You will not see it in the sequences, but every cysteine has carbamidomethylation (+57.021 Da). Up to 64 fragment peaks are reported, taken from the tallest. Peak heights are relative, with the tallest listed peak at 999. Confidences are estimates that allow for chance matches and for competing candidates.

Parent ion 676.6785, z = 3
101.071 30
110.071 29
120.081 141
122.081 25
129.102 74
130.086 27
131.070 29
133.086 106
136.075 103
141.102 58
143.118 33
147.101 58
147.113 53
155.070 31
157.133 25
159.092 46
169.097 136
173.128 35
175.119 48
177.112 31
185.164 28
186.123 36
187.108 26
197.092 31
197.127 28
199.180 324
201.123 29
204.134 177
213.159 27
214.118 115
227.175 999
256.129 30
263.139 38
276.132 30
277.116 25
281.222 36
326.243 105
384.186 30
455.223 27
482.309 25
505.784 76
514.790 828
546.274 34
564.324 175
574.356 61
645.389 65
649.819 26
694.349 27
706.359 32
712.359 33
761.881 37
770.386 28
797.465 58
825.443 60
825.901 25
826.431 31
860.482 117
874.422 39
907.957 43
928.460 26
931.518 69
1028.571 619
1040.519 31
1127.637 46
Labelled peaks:
* 147.113 = y_1
* 204.134 = y_2
* 874.422 = y_8
* 649.819 = y_12++
* 706.359 = y_13++
* 770.386 = y_14++
* 907.957 = y_16++
* 214.118 = b_2
* 129.102 = y_1-H2O
* 130.086 = y_1-NH3
* 187.108 = y_2-NH3
* 761.881 = y_14-NH3++
* 825.901 = y_15-NH3++
* 197.092 = b_2-NH3
* 186.123 = a_2
* 101.071 = immonium Q
* 110.071 = immonium H
* 120.081 = immonium F
Top hit: VNFQQISSHLGQQDLEGK, probability 90%
Precursor error: +3.2 ppm; Intensity explained: 16%; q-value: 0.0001; Precursor neutral mass: 2027.014 Da; Order taken from the database: V1-N2, F3-Q4, S7-L10, G11-E16
Likely interfering peptide: LLVPASQAGSLIGK, charge 2, m/z 677.41; its peaks: b_2 227.175, b_3 326.243, y_6 574.356, y_7 645.389, y_9 860.482, y_10 931.518, y_11 1028.571, y_12 1127.637

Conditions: The analysed material came from Arabidopsis thaliana. Sample details: material: anthers; time: flower stage 12-15; genotype: QQS overexpression (35S:QQS-GFP); extract: anti-GFP immunoprecipitation. Peptides were generated by digestion with trypsin. Measured on LTQ (HCD).